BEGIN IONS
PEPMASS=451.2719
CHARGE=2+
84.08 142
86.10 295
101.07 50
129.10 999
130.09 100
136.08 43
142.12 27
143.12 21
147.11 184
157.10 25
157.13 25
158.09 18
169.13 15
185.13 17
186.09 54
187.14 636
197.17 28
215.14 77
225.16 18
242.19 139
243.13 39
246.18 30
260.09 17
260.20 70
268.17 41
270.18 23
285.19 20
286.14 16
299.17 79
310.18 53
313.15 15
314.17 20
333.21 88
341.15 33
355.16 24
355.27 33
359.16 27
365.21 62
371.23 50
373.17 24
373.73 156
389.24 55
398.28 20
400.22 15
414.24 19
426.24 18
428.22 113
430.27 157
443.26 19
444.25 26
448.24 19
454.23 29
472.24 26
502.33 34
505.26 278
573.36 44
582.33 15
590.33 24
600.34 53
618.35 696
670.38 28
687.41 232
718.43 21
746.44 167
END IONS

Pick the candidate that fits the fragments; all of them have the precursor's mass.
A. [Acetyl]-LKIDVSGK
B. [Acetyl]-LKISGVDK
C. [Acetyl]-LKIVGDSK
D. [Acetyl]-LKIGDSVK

Best fit: D
Count the b and y ions that match: 5 for A, 5 for B, 5 for C and 8 for D.

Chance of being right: 99%
Assigned peaks: 84.08 is imm(K-NH3); 86.10 is imm(L/I); 129.10 is y1-H2O; 130.09 is y1-NH3; 147.11 is y1; 246.18 is y2; 260.09 is GDS internal; 286.14 is IGD internal; 333.21 is y3; 359.16 is GDSV internal; 365.21 is y7-NH3 2+; 373.17 is IGDS internal; 373.73 is y7 2+; 414.24 is KIGD internal; 448.24 is y4; 505.26 is y5; 600.34 is y6-H2O; 618.35 is y6; 746.44 is y7